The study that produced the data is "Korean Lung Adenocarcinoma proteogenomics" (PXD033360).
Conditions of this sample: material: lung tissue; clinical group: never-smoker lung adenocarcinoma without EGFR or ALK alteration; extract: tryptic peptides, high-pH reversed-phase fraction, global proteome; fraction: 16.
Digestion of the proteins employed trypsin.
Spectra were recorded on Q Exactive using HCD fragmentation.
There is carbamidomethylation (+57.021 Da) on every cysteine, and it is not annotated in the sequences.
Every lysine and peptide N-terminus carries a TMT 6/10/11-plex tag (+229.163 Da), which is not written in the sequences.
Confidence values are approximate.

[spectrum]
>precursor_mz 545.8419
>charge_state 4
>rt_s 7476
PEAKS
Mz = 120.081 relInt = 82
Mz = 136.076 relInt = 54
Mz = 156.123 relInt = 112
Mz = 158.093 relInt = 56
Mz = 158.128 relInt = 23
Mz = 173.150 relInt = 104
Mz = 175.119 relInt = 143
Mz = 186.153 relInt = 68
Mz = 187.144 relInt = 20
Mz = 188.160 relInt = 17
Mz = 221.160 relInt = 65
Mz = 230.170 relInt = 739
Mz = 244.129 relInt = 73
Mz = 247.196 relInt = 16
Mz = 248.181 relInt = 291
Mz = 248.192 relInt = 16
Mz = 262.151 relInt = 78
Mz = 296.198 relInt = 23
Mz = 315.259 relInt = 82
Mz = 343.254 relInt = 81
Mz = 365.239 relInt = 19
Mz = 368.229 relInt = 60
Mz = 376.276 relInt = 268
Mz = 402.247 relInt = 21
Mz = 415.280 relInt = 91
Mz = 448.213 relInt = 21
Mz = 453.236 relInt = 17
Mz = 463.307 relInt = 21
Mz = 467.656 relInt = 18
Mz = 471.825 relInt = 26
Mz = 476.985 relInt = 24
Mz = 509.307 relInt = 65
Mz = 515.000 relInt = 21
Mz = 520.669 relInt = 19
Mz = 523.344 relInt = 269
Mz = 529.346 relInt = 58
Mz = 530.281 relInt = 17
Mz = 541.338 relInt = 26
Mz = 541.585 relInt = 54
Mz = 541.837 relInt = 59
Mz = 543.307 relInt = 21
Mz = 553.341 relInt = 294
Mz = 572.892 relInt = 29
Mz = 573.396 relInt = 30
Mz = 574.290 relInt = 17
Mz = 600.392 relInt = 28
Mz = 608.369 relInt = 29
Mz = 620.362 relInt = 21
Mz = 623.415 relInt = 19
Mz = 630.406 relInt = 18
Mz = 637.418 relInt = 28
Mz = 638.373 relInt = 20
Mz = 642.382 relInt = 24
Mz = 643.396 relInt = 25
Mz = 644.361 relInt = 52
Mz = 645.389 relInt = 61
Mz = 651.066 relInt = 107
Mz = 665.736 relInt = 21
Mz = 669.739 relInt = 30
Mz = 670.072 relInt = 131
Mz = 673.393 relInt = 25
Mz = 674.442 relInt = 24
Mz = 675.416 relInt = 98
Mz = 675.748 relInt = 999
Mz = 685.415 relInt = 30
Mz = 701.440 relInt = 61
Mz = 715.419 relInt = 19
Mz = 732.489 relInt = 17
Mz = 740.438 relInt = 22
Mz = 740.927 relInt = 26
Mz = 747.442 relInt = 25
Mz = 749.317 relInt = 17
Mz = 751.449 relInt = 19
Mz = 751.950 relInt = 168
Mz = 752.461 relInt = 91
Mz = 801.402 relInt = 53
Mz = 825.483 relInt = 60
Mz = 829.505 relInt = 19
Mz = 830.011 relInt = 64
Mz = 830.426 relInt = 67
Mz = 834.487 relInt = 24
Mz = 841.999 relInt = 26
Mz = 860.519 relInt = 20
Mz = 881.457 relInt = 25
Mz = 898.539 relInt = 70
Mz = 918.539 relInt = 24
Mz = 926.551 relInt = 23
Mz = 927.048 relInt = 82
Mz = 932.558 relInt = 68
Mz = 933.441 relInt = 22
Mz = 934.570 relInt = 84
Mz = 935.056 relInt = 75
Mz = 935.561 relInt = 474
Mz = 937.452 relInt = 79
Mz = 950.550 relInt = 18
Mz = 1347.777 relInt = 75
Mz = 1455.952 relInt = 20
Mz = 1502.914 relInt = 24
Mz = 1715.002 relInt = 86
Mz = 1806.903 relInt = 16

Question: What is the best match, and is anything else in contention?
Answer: IKEIKENDFK
Certainty: confident, 99%

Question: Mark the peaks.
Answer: immonium F = 120.081, tag ion = 230.170, a1 = 315.259, b1 = 343.254, y1 = 376.276, b3++ = 415.280, b4-NH3++ = 463.307, b4++ = 471.825, b6+++ = 476.985, b7+++ = 515.000, y2 = 523.344, precursor-H2O++++ = 541.338, precursor-NH3++++ = 541.585, precursor-NH3++++ isotope = 541.837, b8+++ = 553.341, y3-H2O = 620.362, y3 = 638.373, y8++ = 740.927, b8++ = 829.505, y5 = 881.457